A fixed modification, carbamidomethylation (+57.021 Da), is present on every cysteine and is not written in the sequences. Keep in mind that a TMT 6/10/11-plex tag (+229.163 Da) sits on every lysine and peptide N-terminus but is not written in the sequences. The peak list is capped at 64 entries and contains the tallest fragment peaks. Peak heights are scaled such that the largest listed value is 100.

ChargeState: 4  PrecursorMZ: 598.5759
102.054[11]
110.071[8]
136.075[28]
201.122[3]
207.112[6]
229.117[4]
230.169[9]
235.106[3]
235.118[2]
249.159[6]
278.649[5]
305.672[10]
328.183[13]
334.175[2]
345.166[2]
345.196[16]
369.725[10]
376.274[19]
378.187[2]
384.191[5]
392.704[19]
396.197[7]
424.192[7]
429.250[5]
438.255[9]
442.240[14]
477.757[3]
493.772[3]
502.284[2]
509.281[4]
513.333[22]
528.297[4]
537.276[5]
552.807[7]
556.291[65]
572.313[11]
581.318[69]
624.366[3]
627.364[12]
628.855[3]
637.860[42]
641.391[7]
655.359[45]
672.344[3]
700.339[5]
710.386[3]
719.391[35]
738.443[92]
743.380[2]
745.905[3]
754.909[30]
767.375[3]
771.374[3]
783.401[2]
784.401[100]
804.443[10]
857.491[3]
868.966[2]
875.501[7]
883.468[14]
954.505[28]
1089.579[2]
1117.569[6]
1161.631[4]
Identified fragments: {"376.274": "y(1)", "513.333": "y(2)", "641.391": "y(3)", "738.443": "y(4)", "369.725": "y(4)++", "875.501": "y(5)", "438.255": "y(5)++", "502.284": "y(6)++", "552.807": "y(7)++", "1161.631": "y(8)", "581.318": "y(8)++", "637.860": "y(9)++", "719.391": "y(10)++", "754.909": "y(11)++", "804.443": "y(12)++", "868.966": "y(13)++", "345.196": "b(1)", "556.291": "b(3)", "655.359": "b(4)", "784.401": "b(5)", "883.468": "b(6)", "954.505": "b(7)", "1117.569": "b(8)", "624.366": "y(3)-NH3", "493.772": "y(6)-NH3++", "572.313": "y(8)-H2O++", "628.855": "y(9)-H2O++", "710.386": "y(10)-H2O++", "745.905": "y(11)-H2O++", "767.375": "b(5)-NH3", "528.297": "a(3)", "627.364": "a(4)", "1089.579": "a(8)", "201.122": "int. VE-CO", "207.112": "int. AY-CO", "229.117": "int. VE", "235.106": "int. AY", "235.118": "int. HP", "328.183": "int. VEV", "334.175": "int. VAY", "424.192": "int. GTQH", "102.054": "E immonium", "110.071": "H immonium", "136.075": "Y immonium", "230.169": "tag ion"}
Peptide candidates:
1. DPNVEVAYIGTQHPQHK - 0.99
Elemental formula: C101[13C]8H169N27[15N]2O31; Theoretical neutral mass: 2390.2748 Da; Precursor error: -0.1 ppm; Share of listed intensity explained: 88%; Cleavages seen: 15 of 16; From protein: Trans-1,2-dihydrobenzene-1,2-diol dehydrogenase (BAX, A0ABI7Y9R1); Protein positions: 64-80; Species: Felis catus; Order taken from the database: P2-N3

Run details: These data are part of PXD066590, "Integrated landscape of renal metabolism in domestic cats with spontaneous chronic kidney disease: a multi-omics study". Organism: Felis catus. Sample details: material: kidney cortex. Digestion enzyme: trypsin. Run on Orbitrap Fusion Lumos.